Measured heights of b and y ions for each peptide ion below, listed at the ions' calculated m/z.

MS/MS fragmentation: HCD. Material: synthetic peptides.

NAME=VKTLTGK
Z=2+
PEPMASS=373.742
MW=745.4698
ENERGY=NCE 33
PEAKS
1. mz:147.113 int:440 y1
2. mz:204.134 int:519 y2
3. mz:228.171 int:150 b2
4. mz:305.182 int:969 y3
5. mz:324.208 int:130 y6 2+
6. mz:418.266 int:220 y4
7. mz:519.314 int:999 y5
8. mz:647.409 int:420 y6
//

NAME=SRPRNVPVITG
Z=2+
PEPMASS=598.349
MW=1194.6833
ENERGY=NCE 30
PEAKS
1. mz:177.087 int:519 y2
2. mz:244.140 int:370 b2
3. mz:290.171 int:130 y3
4. mz:306.172 int:60 b5 2+
5. mz:355.706 int:100 b6 2+
6. mz:404.233 int:100 b7 2+
7. mz:453.767 int:779 b8 2+
8. mz:486.292 int:220 y5
9. mz:497.294 int:60 b4
10. mz:510.309 int:999 b9 2+
11. mz:554.833 int:60 y10 2+
12. mz:560.833 int:719 b10 2+
13. mz:585.361 int:60 y6
14. mz:611.337 int:70 b5
15. mz:710.406 int:120 b6
16. mz:906.527 int:100 b8
17. mz:952.557 int:679 y9
18. mz:1019.611 int:70 b9
//

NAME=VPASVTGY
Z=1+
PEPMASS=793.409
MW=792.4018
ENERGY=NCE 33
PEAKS
1. mz:182.081 int:114 y1
2. mz:197.128 int:316 b2
3. mz:239.103 int:51 y2
4. mz:268.166 int:266 b3
5. mz:340.150 int:253 y3
6. mz:355.198 int:999 b4
7. mz:439.219 int:51 y4
8. mz:454.266 int:278 b5
9. mz:555.314 int:215 b6
10. mz:612.335 int:126 b7
11. mz:694.341 int:354 y7
//

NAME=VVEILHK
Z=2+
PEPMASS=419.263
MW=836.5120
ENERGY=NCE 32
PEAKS
1. mz:147.113 int:80 y1
2. mz:199.144 int:420 b2
3. mz:284.172 int:679 y2
4. mz:328.187 int:80 b3
5. mz:369.729 int:120 y6 2+
6. mz:397.256 int:270 y3
7. mz:441.271 int:20 b4
8. mz:510.340 int:210 y4
9. mz:639.382 int:999 y5
10. mz:738.451 int:480 y6
//

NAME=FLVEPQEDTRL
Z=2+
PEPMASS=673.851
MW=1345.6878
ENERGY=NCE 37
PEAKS
1. mz:261.160 int:659 b2
2. mz:288.203 int:20 y2
3. mz:360.228 int:80 b3
4. mz:389.251 int:430 y3
5. mz:429.719 int:160 y7 2+
6. mz:489.271 int:10 b4
7. mz:504.278 int:80 y4
8. mz:633.320 int:90 y5
9. mz:761.379 int:100 y6
10. mz:858.432 int:999 y7
11. mz:987.474 int:250 y8
12. mz:1086.543 int:290 y9
13. mz:1199.627 int:20 y10
//

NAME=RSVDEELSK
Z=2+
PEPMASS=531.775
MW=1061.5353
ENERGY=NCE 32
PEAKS
1. mz:147.113 int:420 y1
2. mz:234.145 int:729 y2
3. mz:294.143 int:10 b5 2+
4. mz:343.209 int:30 b3
5. mz:347.229 int:190 y3
6. mz:358.664 int:40 b6 2+
7. mz:415.206 int:20 b7 2+
8. mz:458.236 int:390 b4
9. mz:458.722 int:50 b8 2+
10. mz:476.271 int:70 y4
11. mz:587.278 int:270 b5
12. mz:605.314 int:150 y5
13. mz:716.321 int:999 b6
14. mz:720.341 int:20 y6
15. mz:819.409 int:10 y7
16. mz:829.405 int:579 b7
17. mz:906.441 int:40 y8
18. mz:916.437 int:330 b8
//

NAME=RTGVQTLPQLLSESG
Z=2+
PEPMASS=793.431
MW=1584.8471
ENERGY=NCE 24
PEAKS
1. mz:163.071 int:80 y2
2. mz:292.114 int:60 y3
3. mz:379.146 int:150 y4
4. mz:414.246 int:40 b4
5. mz:491.277 int:130 b9 2+
6. mz:492.230 int:80 y5
7. mz:542.305 int:50 b5
8. mz:547.819 int:549 b10 2+
9. mz:604.362 int:310 b11 2+
10. mz:605.314 int:50 y6
11. mz:643.352 int:60 b6
12. mz:647.878 int:130 b12 2+
13. mz:712.399 int:100 b13 2+
14. mz:755.915 int:120 b14 2+
15. mz:756.436 int:999 b7
16. mz:830.425 int:470 y8
17. mz:853.489 int:10 b8
18. mz:943.509 int:20 y9
19. mz:981.548 int:170 b9
20. mz:1094.632 int:240 b10
21. mz:1172.616 int:10 y11
22. mz:1207.716 int:330 b11
23. mz:1294.748 int:90 b12
24. mz:1423.790 int:10 b13
//